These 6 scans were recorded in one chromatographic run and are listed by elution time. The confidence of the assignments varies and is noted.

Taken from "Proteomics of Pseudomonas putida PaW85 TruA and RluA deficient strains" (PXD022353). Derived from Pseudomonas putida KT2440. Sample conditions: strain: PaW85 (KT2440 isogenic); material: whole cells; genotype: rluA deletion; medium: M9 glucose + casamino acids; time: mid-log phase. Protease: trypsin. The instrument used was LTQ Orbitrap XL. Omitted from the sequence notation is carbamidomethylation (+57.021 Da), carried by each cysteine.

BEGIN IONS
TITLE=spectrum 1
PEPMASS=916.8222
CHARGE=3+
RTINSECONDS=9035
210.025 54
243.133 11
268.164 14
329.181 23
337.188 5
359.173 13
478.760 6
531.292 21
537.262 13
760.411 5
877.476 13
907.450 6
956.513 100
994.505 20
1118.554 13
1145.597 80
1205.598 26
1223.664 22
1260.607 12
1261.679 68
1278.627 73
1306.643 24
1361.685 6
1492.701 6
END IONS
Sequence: LMNVPPDNLPPPAPAPAVPSQVNAAAAK isolated at M+1
Chance of being right: 0.60
Peak identities: 268.164 = int(PAV), 337.188 = int(PAPA), 359.173 = b3+, 478.760 = y10++, 531.292 = int(PPPAPA), 537.262 = int(PPDNL), 877.476 = y19++, 956.513 = y10+, 994.505 = b9+, 1145.597 = y24++, 1223.664 = y13+

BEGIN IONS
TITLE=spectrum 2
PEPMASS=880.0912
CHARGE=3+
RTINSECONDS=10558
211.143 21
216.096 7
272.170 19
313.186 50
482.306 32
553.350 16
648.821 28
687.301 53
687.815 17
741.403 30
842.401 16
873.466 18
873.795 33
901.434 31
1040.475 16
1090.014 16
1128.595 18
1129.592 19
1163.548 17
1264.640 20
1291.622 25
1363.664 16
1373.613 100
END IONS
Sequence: ALQFVDADKLYPCTNCGMAPLPR isolated at M+1
Chance of being right: 0.90
Bonds covered: 7 of 22
Protein match: 5-methyltetrahydropteroyltriglutamate-homocysteine methyltransferase (metE, Q88JF1)
Organism: Pseudomonas putida
Peak identities: 211.143 = int(PL), 216.096 = int(TN), 272.170 = y2+, 313.186 = b3+, 482.306 = y4+, 553.350 = y5+, 687.301 = y12++, 741.403 = y7+, 842.401 = b8-H2O+, 901.434 = y8+, 1264.640 = b11+, 1373.613 = y12+

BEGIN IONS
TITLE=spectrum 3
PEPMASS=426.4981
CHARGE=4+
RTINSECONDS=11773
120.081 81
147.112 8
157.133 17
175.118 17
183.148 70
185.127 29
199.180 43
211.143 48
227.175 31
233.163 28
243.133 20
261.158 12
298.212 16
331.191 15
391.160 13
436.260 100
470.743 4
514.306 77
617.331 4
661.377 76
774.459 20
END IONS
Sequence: ILFENLTPLFPNKR isolated at M+1
Chance of being right: 0.99
Bonds covered: 7 of 13
Protein match: Transcription termination factor Rho (rho, Q88CG7)
Organism: Pseudomonas putida
Peak identities: 120.081 = immonium F, 175.118 = y1+, 183.148 = int(PL-CO), 199.180 = a2+, 211.143 = int(PL), 227.175 = b2+, 233.163 = int(LF-CO), 261.158 = int(LF), 331.191 = y5++, 391.160 = int(FEN), 436.260 = y7++, 514.306 = y4+, 617.331 = b5+, 661.377 = y5+, 774.459 = y6+

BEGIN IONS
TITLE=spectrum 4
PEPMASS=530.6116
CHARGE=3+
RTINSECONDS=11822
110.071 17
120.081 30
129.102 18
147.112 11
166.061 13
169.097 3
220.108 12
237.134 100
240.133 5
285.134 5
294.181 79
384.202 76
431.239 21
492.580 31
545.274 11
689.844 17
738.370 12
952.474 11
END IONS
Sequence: LPAAFHGDLIEMFK isolated at M+1
Chance of being right: 0.90
Bonds covered: 6 of 13
Protein match: Poly(3-hydroxyalkanoate) polymerase 1 (phaA, Q88D25)
Organism: Pseudomonas putida
Peak identities: 110.071 = immonium H, 120.081 = immonium F, 129.102 = y1-H2O+, 147.112 = y1+, 240.133 = int(PAA), 294.181 = y2+, 492.580 = y13+++, 545.274 = y9++, 689.844 = y12++, 738.370 = y13++, 952.474 = y8+

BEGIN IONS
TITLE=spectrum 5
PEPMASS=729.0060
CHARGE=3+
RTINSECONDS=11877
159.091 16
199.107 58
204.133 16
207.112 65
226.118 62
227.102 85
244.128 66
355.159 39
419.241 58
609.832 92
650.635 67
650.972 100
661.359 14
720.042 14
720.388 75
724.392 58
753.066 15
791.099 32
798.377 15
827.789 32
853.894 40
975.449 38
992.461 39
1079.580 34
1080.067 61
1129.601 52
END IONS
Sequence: FSPEQFAFTHTDDLEPFR isolated at M+1
Chance of being right: 0.90
Bonds covered: 5 of 17
Protein match: endopeptidase La (PP_0680, Q88Q18)
Organism: Pseudomonas putida
Peak identities: 207.112 = a2+, 355.159 = int(PEQ), 419.241 = y3+, 650.635 = y16+++, 650.972 = y16+++ isotope, 661.359 = y5+, 798.377 = y13++, 853.894 = y14-NH3++, 975.449 = y16++, 992.461 = y8+

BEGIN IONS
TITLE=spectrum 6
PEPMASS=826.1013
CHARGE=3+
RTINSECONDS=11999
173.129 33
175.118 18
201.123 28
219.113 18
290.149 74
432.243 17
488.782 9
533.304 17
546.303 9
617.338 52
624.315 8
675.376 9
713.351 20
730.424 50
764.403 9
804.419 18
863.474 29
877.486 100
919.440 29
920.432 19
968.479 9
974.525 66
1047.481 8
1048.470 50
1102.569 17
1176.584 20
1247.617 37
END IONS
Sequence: HVVQTAAGVLAYYQGLEAAGTLSR isolated at M+1
Chance of being right: 0.90
Bonds covered: 9 of 23
Protein match: Methyl-accepting chemotaxis protein McpP (mcpP, Q88IY8)
Organism: Pseudomonas putida
Peak identities: 175.118 = y1+, 432.243 = b9++, 488.782 = b10++, 533.304 = y5+, 624.315 = y12-H2O++, 675.376 = y7+, 764.403 = b8+, 804.419 = y8+, 863.474 = b9+, 974.525 = y10+, 1102.569 = y11+